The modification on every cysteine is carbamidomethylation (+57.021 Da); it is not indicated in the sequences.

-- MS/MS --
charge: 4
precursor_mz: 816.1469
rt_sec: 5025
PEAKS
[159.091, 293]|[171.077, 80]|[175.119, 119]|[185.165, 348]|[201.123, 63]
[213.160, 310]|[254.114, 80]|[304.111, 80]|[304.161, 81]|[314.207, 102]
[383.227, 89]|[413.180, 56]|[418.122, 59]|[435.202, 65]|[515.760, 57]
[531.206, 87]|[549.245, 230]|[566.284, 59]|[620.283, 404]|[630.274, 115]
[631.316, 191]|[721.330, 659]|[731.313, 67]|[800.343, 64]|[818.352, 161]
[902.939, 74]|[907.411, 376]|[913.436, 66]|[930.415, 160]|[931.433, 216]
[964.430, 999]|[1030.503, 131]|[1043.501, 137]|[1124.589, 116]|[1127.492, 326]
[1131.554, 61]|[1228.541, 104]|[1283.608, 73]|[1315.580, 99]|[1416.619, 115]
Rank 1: RATLDEEDLVDSLSESDVYPNHLQVNFR (confidence 60%)
Peak annotations: b8 930.415; b9 1043.501; y1 175.119; y9 1124.589; y15++ 902.939
Further peaks fit a co-eluting peptide: LVTSPCCIVTSTYGWTANMER, charge 3, m/z 816.05; its peaks: b2 213.160; y2 304.161; b3 314.207; y3 435.202; y4 549.245; y5 620.283; y6 721.330; b7 818.352; y7 907.411; b8 931.433; y8 964.430; b9 1030.503; y9 1127.492; b10 1131.554; y10 1228.541; y11 1315.580; y12 1416.619

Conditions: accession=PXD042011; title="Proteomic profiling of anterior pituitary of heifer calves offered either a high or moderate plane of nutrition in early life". The analysed material came from Bos taurus. The sample: material: anterior pituitary; treatment: high plane of nutrition; time: 21 weeks of age. Digested with trypsin. The mass spectrometer used was Q Exactive HF, with HCD as the fragmentation method.